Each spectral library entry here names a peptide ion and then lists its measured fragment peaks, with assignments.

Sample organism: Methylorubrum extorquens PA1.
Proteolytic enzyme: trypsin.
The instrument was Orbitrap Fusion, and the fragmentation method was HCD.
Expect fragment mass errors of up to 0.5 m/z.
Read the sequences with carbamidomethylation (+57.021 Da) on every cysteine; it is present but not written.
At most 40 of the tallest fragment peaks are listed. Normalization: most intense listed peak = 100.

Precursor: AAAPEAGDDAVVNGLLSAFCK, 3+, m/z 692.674
1) [612.39:100.00] [y5]
2) [725.49:95.36] [y6]
3) [675.08:82.08]
4) [650.67:65.23]
5) [393.94:61.47]
6) [1009.65:59.91] [y9]
7) [683.82:56.54]
8) [869.44:53.81] [b10]
9) [559.37:51.95]
10) [454.33:50.15] [y3]
11) [485.36:50.00]
12) [479.76:49.46]
13) [657.76:47.92]
14) [737.77:44.07]
15) [569.87:43.53]
16) [568.14:43.51]
17) [440.17:42.72]
18) [535.27:42.31]
19) [553.41:40.72]
20) [120.17:38.28] [Imm-F]
21) [214.06:37.92]
22) [459.87:36.82]
23) [674.48:36.60]
24) [307.21:35.47] [y2]
25) [838.71:35.33]
26) [686.32:35.28]
27) [424.32:34.96]
28) [516.67:34.18]
29) [643.24:33.76]
30) [619.71:33.54]
31) [298.09:33.42]
32) [199.14:32.96]
33) [613.37:31.67] [y5 isotope]
34) [624.73:31.30]
35) [513.36:31.18]
36) [573.98:31.01]
37) [637.74:30.88]
38) [143.13:30.30] [b2]
39) [671.32:29.71]
40) [755.44:28.78]
Certainty: 0.99